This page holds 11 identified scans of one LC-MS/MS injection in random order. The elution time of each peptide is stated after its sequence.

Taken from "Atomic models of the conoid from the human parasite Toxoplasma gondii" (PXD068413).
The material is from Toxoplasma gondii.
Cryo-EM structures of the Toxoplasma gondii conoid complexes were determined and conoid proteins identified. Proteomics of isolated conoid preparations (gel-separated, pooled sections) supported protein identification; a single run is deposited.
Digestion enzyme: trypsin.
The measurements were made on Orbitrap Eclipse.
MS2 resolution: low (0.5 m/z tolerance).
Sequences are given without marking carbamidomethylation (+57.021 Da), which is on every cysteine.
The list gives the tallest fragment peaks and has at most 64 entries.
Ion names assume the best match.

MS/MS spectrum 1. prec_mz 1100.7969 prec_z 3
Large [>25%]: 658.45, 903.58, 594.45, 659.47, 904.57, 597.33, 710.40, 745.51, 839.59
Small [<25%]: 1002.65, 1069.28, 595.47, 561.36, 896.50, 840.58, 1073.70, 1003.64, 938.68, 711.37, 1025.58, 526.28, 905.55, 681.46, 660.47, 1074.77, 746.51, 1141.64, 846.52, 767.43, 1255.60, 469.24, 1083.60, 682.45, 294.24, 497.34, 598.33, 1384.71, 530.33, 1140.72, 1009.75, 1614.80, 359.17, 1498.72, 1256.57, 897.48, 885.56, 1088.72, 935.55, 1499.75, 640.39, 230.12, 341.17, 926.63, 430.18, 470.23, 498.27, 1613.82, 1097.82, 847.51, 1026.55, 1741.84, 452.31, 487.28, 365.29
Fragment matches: 294.24 (y2 +M[+15.9949]K), 561.36 (y5 +PGL), 658.45 (y6 +P), 745.51 (y7 +S), 846.52 (y8 +T), 903.58 (y9 +G), 452.31 (y9^2), 1002.65 (y10 +V), 1073.70 (y11 +A), 526.28 (b5), 597.33 (b6 +A), 710.40 (b7 +L), 767.43 (b8 +G), 896.50 (b9 +E), 1025.58 (b10 +E), 1255.60 (b12 +DD), 1384.71 (b13 +E), 1498.72 (b14 +N), 1613.82 (b15 +D), 1741.84 (b16 +Q), 935.55 (b17^2 +Q), 640.39 (y6-H2O), 885.56 (y9-H2O), 926.63 (b17-H2O^2), 598.33 (b6+i), 659.47 (y6+i), 711.37 (b7+i), 746.51 (y7+i), 847.51 (y8+i), 897.48 (b9+i), 904.57 (y9+i), 1003.64 (y10+i), 1026.55 (b10+i), 1074.77 (y11+i), 1256.57 (b12+i), 1499.75 (b14+i)
Top hit: DADSHALGEEDDENDQQNDEAVGTSPPGLM[+15.9949]K
P(correct): 99%
Retention time: 50.0 min

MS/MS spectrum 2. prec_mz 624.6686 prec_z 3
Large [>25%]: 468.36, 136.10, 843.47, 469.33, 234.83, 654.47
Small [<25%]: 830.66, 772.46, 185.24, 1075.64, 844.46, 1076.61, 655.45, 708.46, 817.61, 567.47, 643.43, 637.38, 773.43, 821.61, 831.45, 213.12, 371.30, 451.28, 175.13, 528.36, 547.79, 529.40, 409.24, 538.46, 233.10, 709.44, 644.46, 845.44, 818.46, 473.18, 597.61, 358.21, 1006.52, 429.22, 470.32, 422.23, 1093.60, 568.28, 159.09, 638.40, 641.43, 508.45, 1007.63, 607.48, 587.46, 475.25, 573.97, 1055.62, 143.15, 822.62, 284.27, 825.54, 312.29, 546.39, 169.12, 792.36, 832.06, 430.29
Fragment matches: 175.13 (y1 +R), 371.30 (y3 +PV), 468.36 (y4 +P), 234.83 (y4^2), 567.47 (y5 +V), 284.27 (y5^2), 654.47 (y6 +S), 817.61 (y7 +Y), 830.66 (y15^2), 213.12 (b2 +LV), 641.43 (b6), 1055.62 (b10), 528.36 (b10^2), 451.28 (y4-NH3), 637.38 (y6-NH3), 821.61 (y15-H2O^2), 185.24 (a2), 136.10 (Y immonium), 469.33 (y4+i), 568.28 (y5+i), 638.40 (y6-NH3+i), 655.45 (y6+i), 818.46 (y7+i)
Top hit: LVPPYAVDEAYSVPPVR
P(correct): 99%
Retention time: 76.1 min

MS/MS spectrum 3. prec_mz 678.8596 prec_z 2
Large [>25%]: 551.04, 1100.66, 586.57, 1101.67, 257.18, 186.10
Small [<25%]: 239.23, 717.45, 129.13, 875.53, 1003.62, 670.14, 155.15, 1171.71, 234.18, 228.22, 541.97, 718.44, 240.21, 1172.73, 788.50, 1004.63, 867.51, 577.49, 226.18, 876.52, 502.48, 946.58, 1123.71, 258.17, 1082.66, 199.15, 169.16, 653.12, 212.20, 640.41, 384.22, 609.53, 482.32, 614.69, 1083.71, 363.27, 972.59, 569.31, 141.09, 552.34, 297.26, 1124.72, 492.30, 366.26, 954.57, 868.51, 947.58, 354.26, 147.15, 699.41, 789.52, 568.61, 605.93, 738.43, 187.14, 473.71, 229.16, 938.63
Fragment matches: 147.15 (y1 +K), 234.18 (y2 +S), 363.27 (y3 +E), 492.30 (y4 +E), 717.45 (y6 +PK), 788.50 (y7 +A), 875.53 (y8 +S), 946.58 (y9 +A), 1003.62 (y10 +G), 502.48 (y10^2), 1100.66 (y11 +P), 551.04 (y11^2), 1171.71 (y12 +A), 586.57 (y12^2), 186.10 (b2 +GK), 257.18 (b3 +A), 354.26 (b4 +P), 482.32 (b6 +GA), 569.31 (b7 +S), 640.41 (b8 +A), 1123.71 (b12), 129.13 (y1-H2O), 699.41 (y6-H2O), 1082.66 (y11-H2O), 169.16 (b2-NH3), 239.23 (b3-H2O), 552.34 (b7-NH3), 670.14 (precursor-H2O^2), 718.44 (y6+i), 789.52 (y7+i), 876.52 (y8+i), 947.58 (y9+i), 1004.63 (y10+i), 1083.71 (y11-H2O+i), 1101.67 (y11+i), 1124.72 (b12+i), 1172.73 (y12+i)
Top hit: GKAPGASAPKEESK
P(correct): 99%
Retention time: 11.1 min

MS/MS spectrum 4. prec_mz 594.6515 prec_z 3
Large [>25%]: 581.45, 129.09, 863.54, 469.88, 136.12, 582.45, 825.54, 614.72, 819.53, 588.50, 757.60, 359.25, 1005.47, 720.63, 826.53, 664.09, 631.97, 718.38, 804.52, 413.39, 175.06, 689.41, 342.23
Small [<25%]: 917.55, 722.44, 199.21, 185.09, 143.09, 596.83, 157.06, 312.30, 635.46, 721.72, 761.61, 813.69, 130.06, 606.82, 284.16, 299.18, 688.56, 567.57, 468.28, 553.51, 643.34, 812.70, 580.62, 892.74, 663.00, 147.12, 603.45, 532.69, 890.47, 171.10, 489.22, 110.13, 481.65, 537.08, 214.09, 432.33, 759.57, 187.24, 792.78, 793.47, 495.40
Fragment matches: 175.06 (y1 +R), 359.25 (y3 +PS), 603.45 (y5 +ED), 718.38 (y6 +D), 819.53 (y7 +T), 890.47 (y8 +A), 1005.47 (y9 +D), 813.69 (y15^2), 468.28 (b4), 581.45 (b5 +L), 892.74 (b8 +PVD), 342.23 (y3-NH3), 759.57 (b7-H2O), 129.09 (a1), 804.52 (b15^2 or y15-H2O^2), 582.45 (b5+i)
Top hit: RLVVLPVDATDEDPSR
P(correct): 99%
Retention time: 57.8 min

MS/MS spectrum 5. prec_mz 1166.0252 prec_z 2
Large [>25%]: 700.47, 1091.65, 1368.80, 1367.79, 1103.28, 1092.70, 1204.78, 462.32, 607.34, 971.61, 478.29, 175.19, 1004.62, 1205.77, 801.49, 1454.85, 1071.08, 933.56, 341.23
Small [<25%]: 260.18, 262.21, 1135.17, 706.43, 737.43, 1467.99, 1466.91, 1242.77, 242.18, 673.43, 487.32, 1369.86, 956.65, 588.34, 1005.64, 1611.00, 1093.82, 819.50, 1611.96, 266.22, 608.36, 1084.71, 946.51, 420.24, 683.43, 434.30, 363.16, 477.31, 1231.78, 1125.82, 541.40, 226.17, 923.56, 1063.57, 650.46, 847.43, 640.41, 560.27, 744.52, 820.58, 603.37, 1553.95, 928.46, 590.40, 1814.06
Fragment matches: 175.19 (y1 +R), 262.21 (y2 +S), 478.29 (y4 +SE), 607.34 (y5 +E), 706.43 (y6 +V), 819.50 (y7 +L), 933.56 (y8 +N), 1004.62 (y9 +A), 1091.65 (y10 +S), 1204.78 (y11 +L), 1367.79 (y12 +Y), 1466.91 (y13 +V), 1553.95 (y14 +S), 1611.00 (y15 +G), 260.18 (b3 +DGS), 590.40 (y5-NH3), 801.49 (y7-H2O), 1071.08 (y20-H2O^2), 242.18 (b3-H2O), 341.23 (b4-H2O), 588.34 (b6-H2O), 847.43 (b9-H2O), 946.51 (b10-H2O), 608.36 (y5+i), 1005.64 (y9+i), 1092.70 (y10+i), 1205.77 (y11+i), 1368.80 (y12+i), 1467.99 (y13+i), 1611.96 (y15+i)
Top hit: DGSVCSDGSVYLSANLVESESR
P(correct): 99%
Retention time: 75.0 min

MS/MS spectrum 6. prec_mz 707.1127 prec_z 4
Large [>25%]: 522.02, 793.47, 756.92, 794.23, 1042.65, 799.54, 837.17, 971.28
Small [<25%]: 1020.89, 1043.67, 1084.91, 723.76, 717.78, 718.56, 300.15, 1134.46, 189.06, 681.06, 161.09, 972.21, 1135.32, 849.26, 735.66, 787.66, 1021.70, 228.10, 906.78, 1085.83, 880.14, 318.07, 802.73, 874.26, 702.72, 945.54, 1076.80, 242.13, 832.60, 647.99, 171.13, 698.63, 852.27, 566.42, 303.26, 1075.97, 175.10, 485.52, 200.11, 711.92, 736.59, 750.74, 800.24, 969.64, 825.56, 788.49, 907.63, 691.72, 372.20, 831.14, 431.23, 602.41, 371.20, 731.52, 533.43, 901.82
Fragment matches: 175.10 (y1 +R), 303.26 (y2 +K), 602.41 (y5 +GLE), 731.52 (y6 +E), 832.60 (y7 +T), 969.64 (y8 +H), 485.52 (y8^2), 735.66 (y13^2), 799.54 (y14^2 +K), 533.43 (y14^3), 849.26 (y15^2 +V), 566.42 (y15^3), 906.78 (y16^2 +D), 971.28 (y17^2 +E), 647.99 (y17^3), 1020.89 (y18^2 +V), 681.06 (y18^3), 1084.91 (y19^2 +Q), 723.76 (y19^3), 1134.46 (y20^2 +V), 837.17 (y22^3 +LQ), 880.14 (y23^3 +E), 189.06 (b2 +TS), 318.07 (b3 +E), 431.23 (b4 +L), 171.13 (b2-H2O), 300.15 (b3-H2O), 161.09 (a2), 702.72 (precursor-H2O^4)
Top hit: TSELQVQVEDVKAEATQHTEGLEKR
P(correct): 99%
Retention time: 58.3 min

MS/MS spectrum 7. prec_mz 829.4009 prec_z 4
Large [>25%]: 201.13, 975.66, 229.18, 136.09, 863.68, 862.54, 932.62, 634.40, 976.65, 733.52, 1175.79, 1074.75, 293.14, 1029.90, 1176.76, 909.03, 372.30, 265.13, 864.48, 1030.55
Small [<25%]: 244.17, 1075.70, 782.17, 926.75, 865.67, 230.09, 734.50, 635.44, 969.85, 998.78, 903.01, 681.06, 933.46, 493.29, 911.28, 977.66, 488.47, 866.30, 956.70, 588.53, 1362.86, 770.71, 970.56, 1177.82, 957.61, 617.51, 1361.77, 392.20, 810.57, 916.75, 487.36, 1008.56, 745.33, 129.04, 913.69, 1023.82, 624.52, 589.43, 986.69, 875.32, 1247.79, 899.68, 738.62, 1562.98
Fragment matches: 372.30 (y3 +KPK), 487.36 (y4 +D), 634.40 (y5 +F), 733.52 (y6 +V), 862.54 (y7 +E), 975.66 (y8 +L), 488.47 (y8^2), 1074.75 (y9 +V), 1175.79 (y10 +T), 588.53 (y10^2), 681.06 (y12^2 +NA), 738.62 (y13^2 +D), 1562.98 (y14 +S), 782.17 (y14^2), 863.68 (y15^2 +Y), 969.85 (y17^2 +IV), 770.71 (y20^3 +HSM[+15.9949]), 932.62 (y25^3), 1029.90 (y27^3 +YE), 229.18 (b2 +VE), 392.20 (b3 +Y), 201.13 (a2), 493.29 (a4), 244.17 (y2 or y4^2), 136.09 (Y immonium), 635.44 (y5+i), 734.50 (y6+i), 976.65 (y8+i), 1075.70 (y9+i), 1176.76 (y10+i)
Top hit: VEYEAEGIDHSM[+15.9949]IVYSDNATVLEVFDKPK
P(correct): 99%
Retention time: 79.4 min

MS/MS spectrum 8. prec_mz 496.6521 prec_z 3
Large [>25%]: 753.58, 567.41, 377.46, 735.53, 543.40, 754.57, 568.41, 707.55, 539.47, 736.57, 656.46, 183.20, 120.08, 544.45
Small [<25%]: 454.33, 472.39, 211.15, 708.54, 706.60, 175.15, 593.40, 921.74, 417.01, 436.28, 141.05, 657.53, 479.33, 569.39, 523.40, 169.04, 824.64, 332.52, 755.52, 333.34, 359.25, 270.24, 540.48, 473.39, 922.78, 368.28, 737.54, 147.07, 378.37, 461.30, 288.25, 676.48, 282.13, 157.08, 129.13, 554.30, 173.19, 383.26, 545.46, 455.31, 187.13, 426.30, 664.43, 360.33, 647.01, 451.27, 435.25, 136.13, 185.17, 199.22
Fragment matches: 175.15 (y1 +R), 288.25 (y2 +L), 359.25 (y3 +A), 472.39 (y4 +L), 543.40 (y5 +A), 656.46 (y6 +L), 753.58 (y7 +P), 377.46 (y7^2), 824.64 (y8 +A), 921.74 (y9 +P), 461.30 (y9^2), 454.33 (b4), 567.41 (b5 +L), 664.43 (b6 +P), 735.53 (b7 +A), 368.28 (b7^2), 417.01 (b8^2 +P), 157.08 (y1-H2O), 270.24 (y2-H2O), 436.28 (b4-H2O), 129.13 (a1), 426.30 (a4), 544.45 (y5+i), 736.57 (b7+i), 754.57 (y7+i), 922.78 (y9+i)
Top hit: RVPTLPAPLALALR
P(correct): 99%
Retention time: 79.5 min

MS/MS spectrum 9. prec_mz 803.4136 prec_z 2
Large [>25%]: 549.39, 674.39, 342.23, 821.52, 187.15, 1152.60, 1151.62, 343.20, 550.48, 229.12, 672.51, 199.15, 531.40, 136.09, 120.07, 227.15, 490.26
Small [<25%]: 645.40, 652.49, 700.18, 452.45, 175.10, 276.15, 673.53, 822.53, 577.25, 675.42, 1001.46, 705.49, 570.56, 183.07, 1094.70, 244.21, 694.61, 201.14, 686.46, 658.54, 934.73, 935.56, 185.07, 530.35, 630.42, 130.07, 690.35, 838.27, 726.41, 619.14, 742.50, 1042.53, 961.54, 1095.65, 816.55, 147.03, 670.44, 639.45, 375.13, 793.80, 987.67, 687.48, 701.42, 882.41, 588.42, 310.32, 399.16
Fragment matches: 147.03 (y1 +K), 276.15 (y2 +E), 577.25 (y5 +TAE), 674.39 (y6 +P), 821.52 (y7 +F), 1094.70 (y9 +CL), 1151.62 (y10 +G), 229.12 (b2 +LD), 342.23 (b3 +L), 672.51 (b6 +LGC), 201.14 (a2), 120.07 (F immonium), 675.42 (y6+i), 822.53 (y7+i), 1095.65 (y9+i)
Top hit: LDLLGCLFPTAEEK
P(correct): 99%
Retention time: 97.4 min

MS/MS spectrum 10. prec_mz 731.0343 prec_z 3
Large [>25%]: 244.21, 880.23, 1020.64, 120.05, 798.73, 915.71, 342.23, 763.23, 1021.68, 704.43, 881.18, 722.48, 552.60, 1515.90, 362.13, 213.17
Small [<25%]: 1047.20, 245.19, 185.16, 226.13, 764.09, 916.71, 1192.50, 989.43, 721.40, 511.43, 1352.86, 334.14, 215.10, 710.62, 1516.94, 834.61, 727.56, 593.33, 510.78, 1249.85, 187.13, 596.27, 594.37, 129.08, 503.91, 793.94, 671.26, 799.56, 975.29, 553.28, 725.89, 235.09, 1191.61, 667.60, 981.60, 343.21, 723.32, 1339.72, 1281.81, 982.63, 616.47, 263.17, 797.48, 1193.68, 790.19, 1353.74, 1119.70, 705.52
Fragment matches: 244.21 (y2 +PK), 616.47 (y5 +EKD), 671.26 (y11^2), 727.56 (y12^2 +L), 763.23 (y13^2 +A), 798.73 (y14^2 +A), 880.23 (y15^2 +Y), 915.71 (y16^2 +A), 989.43 (y17^2 +F), 215.10 (b2 +VD), 362.13 (b3 +F), 596.27 (b5 +AY), 129.08 (y1-H2O), 226.13 (y2-H2O), 342.23 (y3-NH3), 187.13 (a2), 334.14 (a3 or b6^2), 120.05 (F immonium)
Top hit: VDFAYAALCPRPVDEKDPK
P(correct): 99%
Retention time: 56.9 min

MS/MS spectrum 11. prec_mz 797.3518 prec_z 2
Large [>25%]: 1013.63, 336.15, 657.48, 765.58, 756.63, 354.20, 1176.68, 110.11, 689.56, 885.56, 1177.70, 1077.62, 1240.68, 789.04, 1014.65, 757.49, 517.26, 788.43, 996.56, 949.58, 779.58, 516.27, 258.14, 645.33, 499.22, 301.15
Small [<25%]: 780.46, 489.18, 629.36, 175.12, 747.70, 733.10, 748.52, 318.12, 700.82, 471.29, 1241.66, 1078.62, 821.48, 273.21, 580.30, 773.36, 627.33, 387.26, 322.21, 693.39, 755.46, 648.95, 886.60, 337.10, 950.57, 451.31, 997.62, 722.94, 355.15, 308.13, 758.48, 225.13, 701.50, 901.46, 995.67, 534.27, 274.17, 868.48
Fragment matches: 175.12 (y1 +R), 322.21 (y2 +M[+15.9949]), 451.31 (y3 +E), 580.30 (y4 +E), 693.39 (y5 +L), 821.48 (y6 +Q), 949.58 (y7 +Q), 1077.62 (y8 +Q), 1240.68 (y9 +Y), 689.56 (y10^2 +H), 733.10 (y11^2 +S), 354.20 (b3 +ESH), 517.26 (b4 +Y), 645.33 (b5 +Q), 773.36 (b6 +Q), 387.26 (b6^2), 901.46 (b7 +Q), 336.15 (b3-H2O), 499.22 (b4-H2O), 627.33 (b5-H2O), 755.46 (b6-H2O), 996.56 (b8-H2O), 788.43 (precursor-H2O^2), 110.11 (H immonium), 355.15 (b3+i), 950.57 (y7+i), 997.62 (b8-H2O+i), 1078.62 (y8+i), 1241.66 (y9+i)
Top hit: ESHYQQQLEEM[+15.9949]R
P(correct): 99%
Retention time: 17.6 min